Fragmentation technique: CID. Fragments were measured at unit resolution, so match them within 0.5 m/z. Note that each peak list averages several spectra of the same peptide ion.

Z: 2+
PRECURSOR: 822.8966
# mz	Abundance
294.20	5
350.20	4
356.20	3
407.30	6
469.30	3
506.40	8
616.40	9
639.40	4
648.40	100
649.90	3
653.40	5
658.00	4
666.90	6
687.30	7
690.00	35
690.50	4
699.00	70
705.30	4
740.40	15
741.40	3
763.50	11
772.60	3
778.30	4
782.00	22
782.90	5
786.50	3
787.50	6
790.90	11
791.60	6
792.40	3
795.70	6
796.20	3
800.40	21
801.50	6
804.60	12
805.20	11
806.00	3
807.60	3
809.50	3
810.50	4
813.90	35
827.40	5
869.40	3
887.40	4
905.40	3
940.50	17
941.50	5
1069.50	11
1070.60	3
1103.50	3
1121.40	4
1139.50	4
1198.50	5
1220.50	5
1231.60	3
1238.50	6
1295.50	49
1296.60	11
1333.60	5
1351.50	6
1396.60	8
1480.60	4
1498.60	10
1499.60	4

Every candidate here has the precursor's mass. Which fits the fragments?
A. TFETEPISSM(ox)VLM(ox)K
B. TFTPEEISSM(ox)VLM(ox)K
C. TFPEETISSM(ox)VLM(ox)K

Pick B, TFTPEEISSM(ox)VLM(ox)K.

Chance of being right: 99%
What each peak is:
294.20: y2
350.20: b3
407.30: y3
506.40: y4
648.40: y11++
653.40: y5
687.30: b6-H2O
690.00: y12-H2O++
699.00: y12++
705.30: b6
740.40: y6
741.40: y6 isotope
763.50: y13-H2O++
800.40: b7-H2O
801.50: b7-H2O isotope
809.50: y7-H2O
813.90: prec-H2O++
827.40: y7
887.40: b8-H2O
905.40: b8
940.50: y8
941.50: y8 isotope
1069.50: y9
1070.60: y9 isotope
1121.40: b10-H2O
1139.50: b10
1198.50: y10
1220.50: b11-H2O
1238.50: b11
1295.50: y11
1296.60: y11 isotope
1333.60: b12-H2O
1351.50: b12
1396.60: y12
1480.60: b13-H2O
1498.60: b13
1499.60: b13 isotope